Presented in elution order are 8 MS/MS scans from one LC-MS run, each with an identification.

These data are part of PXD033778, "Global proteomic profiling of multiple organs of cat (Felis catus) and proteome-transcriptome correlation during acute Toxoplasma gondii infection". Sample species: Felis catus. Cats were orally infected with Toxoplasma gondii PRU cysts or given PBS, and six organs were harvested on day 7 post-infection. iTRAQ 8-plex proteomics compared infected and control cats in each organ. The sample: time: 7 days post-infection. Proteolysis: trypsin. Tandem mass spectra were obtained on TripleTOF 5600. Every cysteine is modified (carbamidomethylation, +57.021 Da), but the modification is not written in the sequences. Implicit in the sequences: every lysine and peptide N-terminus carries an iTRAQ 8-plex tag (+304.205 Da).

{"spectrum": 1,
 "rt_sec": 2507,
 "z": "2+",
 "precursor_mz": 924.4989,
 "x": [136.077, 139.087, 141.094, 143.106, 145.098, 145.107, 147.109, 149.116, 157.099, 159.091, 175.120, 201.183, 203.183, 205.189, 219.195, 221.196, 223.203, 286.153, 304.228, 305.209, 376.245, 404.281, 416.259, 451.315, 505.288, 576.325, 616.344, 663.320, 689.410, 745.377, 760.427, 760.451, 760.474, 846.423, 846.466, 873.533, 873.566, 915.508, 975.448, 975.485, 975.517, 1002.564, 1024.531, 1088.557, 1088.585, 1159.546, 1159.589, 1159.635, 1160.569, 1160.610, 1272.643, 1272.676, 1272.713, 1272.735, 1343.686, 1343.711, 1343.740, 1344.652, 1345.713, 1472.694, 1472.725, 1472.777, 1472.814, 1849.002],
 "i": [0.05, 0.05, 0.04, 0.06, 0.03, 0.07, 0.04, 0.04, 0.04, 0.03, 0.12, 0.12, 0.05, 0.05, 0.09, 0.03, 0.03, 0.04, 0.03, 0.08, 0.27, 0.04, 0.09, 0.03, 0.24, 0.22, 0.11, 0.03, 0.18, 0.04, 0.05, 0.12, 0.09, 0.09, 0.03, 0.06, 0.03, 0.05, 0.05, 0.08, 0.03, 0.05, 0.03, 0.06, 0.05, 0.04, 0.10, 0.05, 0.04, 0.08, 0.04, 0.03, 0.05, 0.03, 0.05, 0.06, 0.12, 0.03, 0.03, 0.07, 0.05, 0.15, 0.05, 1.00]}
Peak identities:
y1+ 175.120
y3+ 416.259
y5+ 616.344
y6+ 745.377
y7+ 846.423
y8+ 975.485
y9+ 1088.557
y10+ 1159.589
y11+ 1272.676
y12+ 1343.711
y13+ 1472.777
b1+ 376.245
b2+ 505.288
b3+ 576.325
b4+ 689.410
b5+ 760.451
b6+ 873.533
b7+ 1002.564
y2-NH3+ 286.153
prec-H2O++ 915.508
tag ion 305.209
Top hit: AEALAIETEAELQR
Match probability: 0.99
Precursor error: -6.0 ppm
Explained intensity: 42%
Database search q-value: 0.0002

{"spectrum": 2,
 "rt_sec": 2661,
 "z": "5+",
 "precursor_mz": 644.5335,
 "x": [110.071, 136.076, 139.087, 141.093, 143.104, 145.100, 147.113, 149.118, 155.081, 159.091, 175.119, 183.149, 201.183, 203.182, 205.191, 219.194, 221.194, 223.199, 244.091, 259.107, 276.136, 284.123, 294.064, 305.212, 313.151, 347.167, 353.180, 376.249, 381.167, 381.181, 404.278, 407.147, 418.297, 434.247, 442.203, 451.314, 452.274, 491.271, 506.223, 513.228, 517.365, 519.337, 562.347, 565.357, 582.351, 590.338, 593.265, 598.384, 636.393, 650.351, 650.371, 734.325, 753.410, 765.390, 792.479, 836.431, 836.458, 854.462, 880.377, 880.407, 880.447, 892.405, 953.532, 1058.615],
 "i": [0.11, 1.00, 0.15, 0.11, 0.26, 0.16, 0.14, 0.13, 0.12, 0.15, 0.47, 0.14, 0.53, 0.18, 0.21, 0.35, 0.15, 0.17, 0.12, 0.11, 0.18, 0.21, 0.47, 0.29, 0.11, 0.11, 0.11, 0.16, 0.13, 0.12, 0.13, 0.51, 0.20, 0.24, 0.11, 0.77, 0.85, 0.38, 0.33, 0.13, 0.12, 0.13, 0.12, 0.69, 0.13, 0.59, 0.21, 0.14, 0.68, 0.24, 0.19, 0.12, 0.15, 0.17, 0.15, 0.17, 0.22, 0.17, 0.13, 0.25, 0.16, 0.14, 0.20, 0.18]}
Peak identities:
y1+ 451.314
y2+ 565.357
y7+ 1058.615
b1+ 434.247
b2+ 491.271
b3+ 590.338
b4+ 753.410
b5+ 854.462
b6+ 953.532
b5-H2O+ 836.458
a3+ 562.347
int(PGE) 284.123
int(PTN) 313.151
int(AFQ) 347.167
int(PTNEA) 513.228
imm. Y 136.076
tag ion 305.212
Top hit: EGVYTVFAPTNEAFQAMPPGELNK
Match probability: 0.90
Precursor error: -8.3 ppm
Explained intensity: 35%
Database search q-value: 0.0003

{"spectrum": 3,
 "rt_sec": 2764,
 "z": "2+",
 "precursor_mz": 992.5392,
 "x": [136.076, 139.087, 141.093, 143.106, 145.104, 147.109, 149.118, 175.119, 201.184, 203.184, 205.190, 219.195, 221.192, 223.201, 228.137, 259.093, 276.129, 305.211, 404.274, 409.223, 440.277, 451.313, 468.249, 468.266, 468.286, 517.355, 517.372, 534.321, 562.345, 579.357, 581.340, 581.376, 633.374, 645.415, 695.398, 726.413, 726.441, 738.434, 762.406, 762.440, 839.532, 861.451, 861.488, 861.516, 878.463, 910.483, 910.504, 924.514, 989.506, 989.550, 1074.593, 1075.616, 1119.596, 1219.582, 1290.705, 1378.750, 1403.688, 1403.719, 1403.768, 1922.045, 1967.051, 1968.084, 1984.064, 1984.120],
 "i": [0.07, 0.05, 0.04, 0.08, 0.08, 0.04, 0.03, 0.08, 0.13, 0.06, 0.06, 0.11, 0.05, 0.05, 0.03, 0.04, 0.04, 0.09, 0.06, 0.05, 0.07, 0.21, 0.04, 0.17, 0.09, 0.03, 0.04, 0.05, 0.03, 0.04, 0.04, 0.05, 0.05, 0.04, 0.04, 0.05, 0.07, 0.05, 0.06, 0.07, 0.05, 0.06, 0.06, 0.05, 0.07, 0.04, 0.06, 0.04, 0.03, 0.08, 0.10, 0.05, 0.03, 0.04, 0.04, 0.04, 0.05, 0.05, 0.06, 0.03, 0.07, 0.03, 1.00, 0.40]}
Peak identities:
y1+ 175.119
y3+ 409.223
y8+ 878.463
y10+ 1074.593
y13+ 1403.719
b3+ 695.398
b5+ 910.504
y8-NH3+ 861.451
b6-H2O+ 989.550
a1+ 440.277
imm. Y 136.076
tag ion 305.211
Top hit: YLNTNPVGGLLEYAR
Match probability: 0.90
Precursor error: -4.7 ppm
Explained intensity: 16%
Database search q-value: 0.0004

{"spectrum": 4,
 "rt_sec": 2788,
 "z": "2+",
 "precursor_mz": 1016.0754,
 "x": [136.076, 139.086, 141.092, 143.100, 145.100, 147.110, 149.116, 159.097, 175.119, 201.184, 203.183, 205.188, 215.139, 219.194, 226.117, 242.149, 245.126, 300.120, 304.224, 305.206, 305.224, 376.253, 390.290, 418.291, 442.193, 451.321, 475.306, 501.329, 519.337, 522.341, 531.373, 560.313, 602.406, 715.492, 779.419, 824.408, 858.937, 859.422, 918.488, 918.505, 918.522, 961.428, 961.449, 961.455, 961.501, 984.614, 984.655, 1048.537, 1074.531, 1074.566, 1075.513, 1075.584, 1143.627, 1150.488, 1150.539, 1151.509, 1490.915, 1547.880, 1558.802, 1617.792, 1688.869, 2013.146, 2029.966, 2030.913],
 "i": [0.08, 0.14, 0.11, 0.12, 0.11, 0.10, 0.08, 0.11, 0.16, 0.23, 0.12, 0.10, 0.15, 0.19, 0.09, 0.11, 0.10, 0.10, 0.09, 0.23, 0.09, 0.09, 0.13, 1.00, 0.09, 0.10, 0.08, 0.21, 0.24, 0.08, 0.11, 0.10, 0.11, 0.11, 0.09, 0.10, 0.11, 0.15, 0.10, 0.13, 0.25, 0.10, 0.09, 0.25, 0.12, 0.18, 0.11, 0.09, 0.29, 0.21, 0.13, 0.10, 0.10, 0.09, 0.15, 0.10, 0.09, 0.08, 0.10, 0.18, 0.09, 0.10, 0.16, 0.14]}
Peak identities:
y1+ 175.119
y5+ 560.313
y9+ 984.614
b1+ 418.291
b2+ 519.337
y2-NH3+ 245.126
b2-H2O+ 501.329
Top hit: ITPMNADVIVLGLQSR
Match probability: 0.90
Precursor error: -6.8 ppm
Explained intensity: 22%
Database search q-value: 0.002

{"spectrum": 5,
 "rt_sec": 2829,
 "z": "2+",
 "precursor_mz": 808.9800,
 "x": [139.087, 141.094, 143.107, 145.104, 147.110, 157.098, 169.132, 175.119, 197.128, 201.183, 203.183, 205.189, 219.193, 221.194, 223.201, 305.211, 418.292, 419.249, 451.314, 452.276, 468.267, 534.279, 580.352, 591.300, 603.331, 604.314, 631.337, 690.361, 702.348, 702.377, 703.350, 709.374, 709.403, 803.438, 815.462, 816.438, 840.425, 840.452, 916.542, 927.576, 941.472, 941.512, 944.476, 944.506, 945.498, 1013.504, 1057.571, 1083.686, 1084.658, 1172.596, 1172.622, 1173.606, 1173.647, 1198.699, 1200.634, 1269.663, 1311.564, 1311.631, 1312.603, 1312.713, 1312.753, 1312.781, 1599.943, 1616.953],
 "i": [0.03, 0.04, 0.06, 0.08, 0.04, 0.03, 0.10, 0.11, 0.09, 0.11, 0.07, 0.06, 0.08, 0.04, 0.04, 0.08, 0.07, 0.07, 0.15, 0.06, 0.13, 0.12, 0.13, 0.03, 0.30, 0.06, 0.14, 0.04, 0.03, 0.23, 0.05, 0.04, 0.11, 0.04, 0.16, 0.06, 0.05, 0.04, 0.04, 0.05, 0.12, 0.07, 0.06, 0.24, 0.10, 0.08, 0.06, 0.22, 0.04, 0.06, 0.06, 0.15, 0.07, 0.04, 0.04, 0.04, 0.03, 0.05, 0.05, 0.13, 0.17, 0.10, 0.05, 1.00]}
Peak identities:
y1+ 175.119
y8+ 927.576
y10+ 1083.686
y11+ 1198.699
b1+ 419.249
b2+ 534.279
b3+ 591.300
b4+ 690.361
b5+ 803.438
b6+ 916.542
prec+ 1616.953
tag ion 305.211
Top hit: NDGVLLLQALTR
Match probability: 0.90
Precursor error: -6.8 ppm
Explained intensity: 29%
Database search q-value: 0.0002

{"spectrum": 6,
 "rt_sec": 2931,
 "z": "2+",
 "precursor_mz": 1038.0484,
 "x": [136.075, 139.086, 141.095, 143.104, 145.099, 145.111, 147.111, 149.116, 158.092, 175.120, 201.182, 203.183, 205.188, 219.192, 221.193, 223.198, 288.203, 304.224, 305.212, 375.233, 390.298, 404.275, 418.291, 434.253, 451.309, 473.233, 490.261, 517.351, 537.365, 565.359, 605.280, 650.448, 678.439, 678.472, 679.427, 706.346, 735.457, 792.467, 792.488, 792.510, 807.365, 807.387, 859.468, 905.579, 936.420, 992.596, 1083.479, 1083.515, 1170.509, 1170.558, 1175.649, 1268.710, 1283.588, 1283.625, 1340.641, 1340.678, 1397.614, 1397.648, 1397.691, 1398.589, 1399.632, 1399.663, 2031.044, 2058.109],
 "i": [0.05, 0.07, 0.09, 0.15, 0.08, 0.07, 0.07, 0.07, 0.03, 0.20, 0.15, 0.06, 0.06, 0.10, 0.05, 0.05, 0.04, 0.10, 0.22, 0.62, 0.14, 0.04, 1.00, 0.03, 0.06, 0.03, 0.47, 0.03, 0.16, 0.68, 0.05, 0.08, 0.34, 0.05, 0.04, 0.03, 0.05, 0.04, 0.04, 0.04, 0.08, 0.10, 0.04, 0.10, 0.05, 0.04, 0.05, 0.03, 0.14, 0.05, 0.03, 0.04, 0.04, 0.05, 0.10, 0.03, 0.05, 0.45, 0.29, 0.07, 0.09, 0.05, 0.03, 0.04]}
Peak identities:
y1+ 175.120
y2+ 288.203
y3+ 375.233
y4+ 490.261
y5+ 605.280
y6+ 706.346
y7+ 807.387
y8+ 936.420
y9+ 1083.479
y10+ 1170.509
y11+ 1283.625
y12+ 1340.641
y13+ 1397.648
b1+ 418.291
b2+ 565.359
b3+ 678.439
b4+ 735.457
b5+ 792.488
b6+ 905.579
b7+ 992.596
b9+ 1268.710
y1-NH3+ 158.092
y4-NH3+ 473.233
a1+ 390.298
a2+ 537.365
a3+ 650.448
tag ion 305.212
Top hit: LFIGGLSFETTDDSLR
Match probability: 0.99
Precursor error: -3.2 ppm
Explained intensity: 68%
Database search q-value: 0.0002

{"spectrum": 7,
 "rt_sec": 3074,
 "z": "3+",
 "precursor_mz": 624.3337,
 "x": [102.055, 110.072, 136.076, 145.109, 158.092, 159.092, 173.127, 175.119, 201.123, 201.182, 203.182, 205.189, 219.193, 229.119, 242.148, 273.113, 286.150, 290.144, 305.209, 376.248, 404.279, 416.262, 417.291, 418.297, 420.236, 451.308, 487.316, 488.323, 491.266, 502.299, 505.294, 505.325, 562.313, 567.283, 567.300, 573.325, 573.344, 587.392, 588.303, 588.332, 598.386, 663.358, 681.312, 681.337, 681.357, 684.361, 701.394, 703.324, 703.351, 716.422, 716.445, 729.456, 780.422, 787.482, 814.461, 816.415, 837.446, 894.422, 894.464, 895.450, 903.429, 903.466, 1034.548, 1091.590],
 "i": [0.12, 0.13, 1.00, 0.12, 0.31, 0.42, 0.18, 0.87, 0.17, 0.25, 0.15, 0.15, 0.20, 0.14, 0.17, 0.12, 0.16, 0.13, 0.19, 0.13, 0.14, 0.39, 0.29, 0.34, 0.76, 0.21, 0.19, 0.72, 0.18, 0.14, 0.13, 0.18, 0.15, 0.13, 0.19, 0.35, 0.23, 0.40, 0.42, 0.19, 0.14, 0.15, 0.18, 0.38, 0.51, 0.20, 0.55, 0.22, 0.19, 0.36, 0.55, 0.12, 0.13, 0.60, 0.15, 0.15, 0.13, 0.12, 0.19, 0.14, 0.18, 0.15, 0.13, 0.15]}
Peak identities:
y1+ 175.119
y2+ 290.144
y4+ 502.299
y5+ 573.344
y6+ 701.394
y9+ 1034.548
y10+ 1091.590
b1+ 420.236
b2+ 567.300
b3+ 681.357
b4+ 780.422
b5+ 837.446
b6+ 894.464
y1-NH3+ 158.092
y6-NH3+ 684.361
imm. Y 136.076
Top hit: DFNVGGYIQAVLDR
Match probability: 0.99
Precursor error: -5.3 ppm
Explained intensity: 34%
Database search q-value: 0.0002

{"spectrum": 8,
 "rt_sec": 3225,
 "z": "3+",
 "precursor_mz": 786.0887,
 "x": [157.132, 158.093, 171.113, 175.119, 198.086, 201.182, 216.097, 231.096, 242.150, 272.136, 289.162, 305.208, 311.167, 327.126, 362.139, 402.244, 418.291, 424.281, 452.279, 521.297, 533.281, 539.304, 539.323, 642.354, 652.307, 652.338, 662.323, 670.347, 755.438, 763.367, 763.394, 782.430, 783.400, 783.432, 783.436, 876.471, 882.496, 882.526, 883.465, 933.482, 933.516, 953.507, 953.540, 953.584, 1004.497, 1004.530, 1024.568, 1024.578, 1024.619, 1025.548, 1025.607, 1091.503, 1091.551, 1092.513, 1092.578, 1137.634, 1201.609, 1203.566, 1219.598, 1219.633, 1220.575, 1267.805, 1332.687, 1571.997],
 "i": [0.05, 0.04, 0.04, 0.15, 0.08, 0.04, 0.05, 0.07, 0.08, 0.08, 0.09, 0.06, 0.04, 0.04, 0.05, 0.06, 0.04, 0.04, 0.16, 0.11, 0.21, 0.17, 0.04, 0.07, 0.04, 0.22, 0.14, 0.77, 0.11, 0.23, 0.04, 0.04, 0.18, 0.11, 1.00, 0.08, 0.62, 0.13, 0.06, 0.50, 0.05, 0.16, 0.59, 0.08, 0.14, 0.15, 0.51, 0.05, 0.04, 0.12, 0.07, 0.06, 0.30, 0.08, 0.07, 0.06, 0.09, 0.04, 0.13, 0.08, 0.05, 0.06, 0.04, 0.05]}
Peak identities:
y1+ 175.119
y2+ 289.162
y3+ 402.244
y4+ 533.281
y5+ 662.323
y6+ 763.367
y7+ 876.471
y8+ 933.482
y9+ 1004.530
y10+ 1091.551
y11+ 1219.598
y12+ 1332.687
b1+ 452.279
b2+ 539.304
b3+ 670.347
b4+ 783.436
b5+ 882.496
b6+ 953.540
b7+ 1024.578
y1-NH3+ 158.093
y2-NH3+ 272.136
y11-H2O+ 1201.609
b2-H2O+ 521.297
b3-H2O+ 652.338
a1+ 424.281
a3+ 642.354
a4+ 755.438
int(VA) 171.113
int(QS-H2O) 198.086
int(QS) 216.097
int(TE) 231.096
int(IQ) 242.150
int(TEM) 362.139
Top hit: FSMLVAAIQSAGLTEMLNR
Match probability: 0.99
Precursor error: -6.6 ppm
Explained intensity: 71%
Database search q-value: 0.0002